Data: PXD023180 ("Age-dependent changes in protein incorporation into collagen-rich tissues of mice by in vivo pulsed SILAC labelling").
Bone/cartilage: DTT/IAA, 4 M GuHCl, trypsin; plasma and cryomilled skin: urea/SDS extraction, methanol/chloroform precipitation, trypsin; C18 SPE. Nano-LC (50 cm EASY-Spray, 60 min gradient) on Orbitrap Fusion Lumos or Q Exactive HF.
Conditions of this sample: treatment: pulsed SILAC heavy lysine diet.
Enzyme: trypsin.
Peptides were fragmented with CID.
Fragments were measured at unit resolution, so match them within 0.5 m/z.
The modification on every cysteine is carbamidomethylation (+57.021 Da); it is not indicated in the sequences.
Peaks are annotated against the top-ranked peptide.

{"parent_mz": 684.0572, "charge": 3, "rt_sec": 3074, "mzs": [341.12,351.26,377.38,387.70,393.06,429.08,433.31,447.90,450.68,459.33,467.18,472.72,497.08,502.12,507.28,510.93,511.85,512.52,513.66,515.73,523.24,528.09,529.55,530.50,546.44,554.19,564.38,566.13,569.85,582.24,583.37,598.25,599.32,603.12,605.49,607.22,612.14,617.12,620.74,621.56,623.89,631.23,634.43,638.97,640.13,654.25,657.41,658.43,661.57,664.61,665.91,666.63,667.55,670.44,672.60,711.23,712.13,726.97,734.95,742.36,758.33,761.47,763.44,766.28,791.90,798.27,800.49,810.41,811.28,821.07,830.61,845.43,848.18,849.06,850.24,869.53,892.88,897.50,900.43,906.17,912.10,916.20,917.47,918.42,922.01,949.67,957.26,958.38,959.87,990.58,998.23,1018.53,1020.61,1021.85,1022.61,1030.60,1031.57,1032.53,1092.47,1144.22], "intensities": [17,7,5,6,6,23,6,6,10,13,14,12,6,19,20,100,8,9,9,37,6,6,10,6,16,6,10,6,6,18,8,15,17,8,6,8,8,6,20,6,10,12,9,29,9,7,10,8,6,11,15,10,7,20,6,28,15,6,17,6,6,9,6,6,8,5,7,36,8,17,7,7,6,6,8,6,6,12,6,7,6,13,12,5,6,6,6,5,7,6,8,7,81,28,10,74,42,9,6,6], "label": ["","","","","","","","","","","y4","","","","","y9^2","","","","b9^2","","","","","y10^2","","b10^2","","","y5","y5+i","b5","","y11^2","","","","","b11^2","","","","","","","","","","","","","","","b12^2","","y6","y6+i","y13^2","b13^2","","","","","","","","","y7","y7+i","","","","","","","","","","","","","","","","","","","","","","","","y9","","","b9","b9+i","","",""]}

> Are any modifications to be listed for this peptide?
Yes, report a heavy SILAC label on K6 and a heavy SILAC label on K18.

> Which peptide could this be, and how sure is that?
- IDQLQK[Label:13C(6)]NLAPLVEDVQSK[Label:13C(6)] (prob. 99%)

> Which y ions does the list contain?
y4, y5, y6, y7, y9, y10, y11 and y13.

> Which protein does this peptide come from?
Apolipoprotein A-IV (Apoa4, P06728), residues 260 to 277.